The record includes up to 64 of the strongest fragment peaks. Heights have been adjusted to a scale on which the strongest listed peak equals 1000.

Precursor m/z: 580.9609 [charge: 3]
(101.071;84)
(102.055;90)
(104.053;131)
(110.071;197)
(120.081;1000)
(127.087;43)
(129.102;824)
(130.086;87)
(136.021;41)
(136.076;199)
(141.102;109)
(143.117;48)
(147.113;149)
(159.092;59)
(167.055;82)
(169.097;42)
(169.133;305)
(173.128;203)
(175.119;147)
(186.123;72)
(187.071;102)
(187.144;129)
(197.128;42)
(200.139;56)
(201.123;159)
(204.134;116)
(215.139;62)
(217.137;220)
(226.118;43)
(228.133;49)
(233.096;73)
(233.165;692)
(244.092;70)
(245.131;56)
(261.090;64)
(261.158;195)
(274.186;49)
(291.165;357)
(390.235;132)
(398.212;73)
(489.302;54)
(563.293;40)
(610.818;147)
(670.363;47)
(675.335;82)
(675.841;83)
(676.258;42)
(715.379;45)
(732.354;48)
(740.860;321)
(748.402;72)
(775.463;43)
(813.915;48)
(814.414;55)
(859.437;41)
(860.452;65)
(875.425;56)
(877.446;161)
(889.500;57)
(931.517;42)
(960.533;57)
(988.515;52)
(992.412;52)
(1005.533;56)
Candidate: FIMESGAKGCEVVVSGK
Posterior probability: 0.99
Molecular formula: C75H125N19O24S2 | Calculated monoisotopic mass: 1739.8586 Da | Precursor error: +1.3 ppm | Protein match: Small ribosomal subunit protein uS3 (RPS3, P23396) | Location: 125-141 | Organism: Homo sapiens | Observed mass: 1739.861 Da
Explained peaks:
(101.071;84) [n/a]
(102.055;90) [immonium E]
(104.053;131) [immonium M]
(110.071;197) [n/a]
(120.081;1000) [immonium F]
(127.087;43) [n/a]
(129.102;824) [y1-H2O+]
(130.086;87) [y1-NH3+]
(136.021;41) [n/a]
(136.076;199) [n/a]
(141.102;109) [n/a]
(143.117;48) [n/a]
(147.113;149) [y1+]
(159.092;59) [n/a]
(167.055;82) [n/a]
(169.097;42) [n/a]
(169.133;305) [n/a]
(173.128;203) [n/a]
(175.119;147) [n/a]
(186.123;72) [y2-H2O+]
(187.071;102) [n/a]
(187.144;129) [n/a]
(197.128;42) [n/a]
(200.139;56) [internal AK]
(201.123;159) [n/a]
(204.134;116) [y2+]
(215.139;62) [n/a]
(217.137;220) [internal IM-CO]
(226.118;43) [n/a]
(228.133;49) [n/a]
(233.096;73) [internal ME-CO]
(233.165;692) [a2+]
(244.092;70) [n/a]
(245.131;56) [internal IM]
(261.090;64) [internal ME]
(261.158;195) [b2+]
(274.186;49) [n/a]
(291.165;357) [y3+]
(390.235;132) [y4+]
(398.212;73) [n/a]
(489.302;54) [y5+]
(563.293;40) [n/a]
(610.818;147) [y13++]
(670.363;47) [n/a]
(675.335;82) [y14++]
(675.841;83) [y14++ M+1]
(676.258;42) [n/a]
(715.379;45) [n/a]
(732.354;48) [y15-NH3++]
(740.860;321) [y15++]
(748.402;72) [n/a]
(775.463;43) [n/a]
(813.915;48) [n/a]
(814.414;55) [n/a]
(859.437;41) [y9-H2O+]
(860.452;65) [n/a]
(875.425;56) [n/a]
(877.446;161) [y9+]
(889.500;57) [n/a]
(931.517;42) [n/a]
(960.533;57) [n/a]
(988.515;52) [y10-NH3+]
(992.412;52) [n/a]
(1005.533;56) [y10+]

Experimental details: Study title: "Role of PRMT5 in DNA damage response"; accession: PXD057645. Sample species: Homo sapiens. The study examines PRMT5, a symmetric arginine dimethyltransferase, and its interacting nuclear and mitochondrial proteins in human cells, and evaluates arginine methylation of these partners. Protein cleavage by trypsin. Mass spectrometer: Orbitrap Exploris 240. Fragmentation method: HCD.